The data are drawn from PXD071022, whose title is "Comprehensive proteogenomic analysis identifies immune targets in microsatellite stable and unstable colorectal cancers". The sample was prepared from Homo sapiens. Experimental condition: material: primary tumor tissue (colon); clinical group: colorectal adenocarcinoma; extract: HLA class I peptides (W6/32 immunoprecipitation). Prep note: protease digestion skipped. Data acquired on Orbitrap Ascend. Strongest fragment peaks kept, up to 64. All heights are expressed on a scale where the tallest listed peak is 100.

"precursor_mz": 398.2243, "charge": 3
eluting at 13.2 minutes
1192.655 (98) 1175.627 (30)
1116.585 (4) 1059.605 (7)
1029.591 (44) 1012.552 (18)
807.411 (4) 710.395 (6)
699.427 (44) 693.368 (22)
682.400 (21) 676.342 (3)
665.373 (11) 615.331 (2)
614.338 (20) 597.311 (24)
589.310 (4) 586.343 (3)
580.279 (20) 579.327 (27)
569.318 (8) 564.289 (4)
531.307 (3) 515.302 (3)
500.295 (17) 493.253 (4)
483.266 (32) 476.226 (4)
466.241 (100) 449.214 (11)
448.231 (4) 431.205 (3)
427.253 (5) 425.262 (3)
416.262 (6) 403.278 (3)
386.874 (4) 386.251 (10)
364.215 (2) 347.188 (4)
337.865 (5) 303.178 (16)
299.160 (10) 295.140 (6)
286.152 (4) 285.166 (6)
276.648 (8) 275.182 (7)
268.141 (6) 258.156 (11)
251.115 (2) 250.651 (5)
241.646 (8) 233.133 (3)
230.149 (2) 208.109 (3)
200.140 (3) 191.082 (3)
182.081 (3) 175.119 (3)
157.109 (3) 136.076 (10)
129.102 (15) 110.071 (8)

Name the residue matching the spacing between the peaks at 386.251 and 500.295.
With a residue mass of 114.043, asparagine (N) matches the gap of 114.044.

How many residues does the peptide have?
Its length is 9 residues.

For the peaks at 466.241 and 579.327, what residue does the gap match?
For a gap of 113.086, the match is leucine or isoleucine (L/I), with residue mass 113.084.

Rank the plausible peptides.
RTKNNIQRY
Reliability: 99%
Also possible: none in contention

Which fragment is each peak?
immonium Y = 136.076; y1 = 182.081; int TK = 230.149; b4-H2O^2+ = 241.646; b4^2+ = 250.651; b2 = 258.156; int QR = 285.166; b5-NH3^2+ = 299.160; y5^2+ = 347.188; b6^2+ = 364.215; b3 = 386.251; y3-H2O = 448.231; y3-NH3 = 449.214; y3 = 466.241; b4-NH3 = 483.266; b4 = 500.295; y4 = 579.327; a5 = 586.343; b5-NH3 = 597.311; b5 = 614.338; y5-NH3 = 676.342; y5 = 693.368; b6-NH3 = 710.395; y6 = 807.411; precursor = 1192.655

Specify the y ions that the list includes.
y1, y3, y4, y5 and y6.

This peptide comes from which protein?
Small ribosomal subunit protein mS31 (MRPS31, Q92665), residues 51 to 59.

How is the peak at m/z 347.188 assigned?
That's y5^2+ at m/z 347.188, in other words the last 5 residues (NIQRY), charge 2+.

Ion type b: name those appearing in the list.
b2, b3, b4, b5 and b6.